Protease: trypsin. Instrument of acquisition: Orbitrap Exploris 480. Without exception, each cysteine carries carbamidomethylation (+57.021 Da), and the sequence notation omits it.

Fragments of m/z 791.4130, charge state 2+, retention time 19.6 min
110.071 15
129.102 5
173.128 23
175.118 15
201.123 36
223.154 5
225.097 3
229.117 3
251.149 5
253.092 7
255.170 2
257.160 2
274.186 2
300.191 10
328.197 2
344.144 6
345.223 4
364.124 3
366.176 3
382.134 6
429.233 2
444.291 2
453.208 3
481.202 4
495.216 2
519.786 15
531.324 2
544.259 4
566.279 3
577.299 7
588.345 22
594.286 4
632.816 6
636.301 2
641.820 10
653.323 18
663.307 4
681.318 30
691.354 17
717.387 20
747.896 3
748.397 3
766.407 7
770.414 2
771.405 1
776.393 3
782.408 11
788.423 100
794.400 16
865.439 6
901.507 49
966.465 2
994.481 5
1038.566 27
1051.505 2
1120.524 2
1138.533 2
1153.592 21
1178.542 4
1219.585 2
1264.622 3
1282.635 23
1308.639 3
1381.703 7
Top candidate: SLVEDHIAEGSVAVR (0.99)
Elemental formula: C67H112N20O24; Precursor error: -2.8 ppm; Cleavages seen: 14 of 14; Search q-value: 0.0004
Interpreted peaks: 175.12 is y1 | 274.19 is y2 | 345.22 is y3 | 444.29 is y4 | 531.32 is y5 | 588.35 is y6 | 717.39 is y7 | 788.42 is y8 | 901.51 is y9 | 1038.57 is y10 | 519.79 is y10²⁺ | 1153.59 is y11 | 577.30 is y11²⁺ | 1282.64 is y12 | 641.82 is y12²⁺ | 1381.70 is y13 | 691.35 is y13²⁺ | 747.90 is y14²⁺ | 201.12 is b2 | 300.19 is b3 | 429.23 is b4 | 544.26 is b5 | 681.32 is b6 | 794.40 is b7 | 865.44 is b8 | 994.48 is b9 | 1051.51 is b10 | 1138.53 is b11 | 1308.64 is b13 | 257.16 is y2-NH3 | 328.20 is y3-NH3 | 770.41 is y8-H2O | 1264.62 is y12-H2O | 632.82 is y12-H2O²⁺ | 663.31 is b6-H2O | 776.39 is b7-H2O | 1120.52 is b11-H2O | 1219.59 is b12-H2O | 173.13 is a2 | 653.32 is a6 | 766.41 is a7 | 782.41 is p-H2O²⁺ | 223.15 is HI-CO internal | 225.10 is DH-CO internal | 229.12 is VE internal | 251.15 is HI internal | 253.09 is DH internal | 344.14 is VED internal | 364.12 is EDH-H2O internal | 366.18 is DHI internal | 382.13 is EDH internal | 481.20 is VEDH internal | 495.22 is EDHI internal | 110.07 is H immonium | 748.40 is y14²⁺+i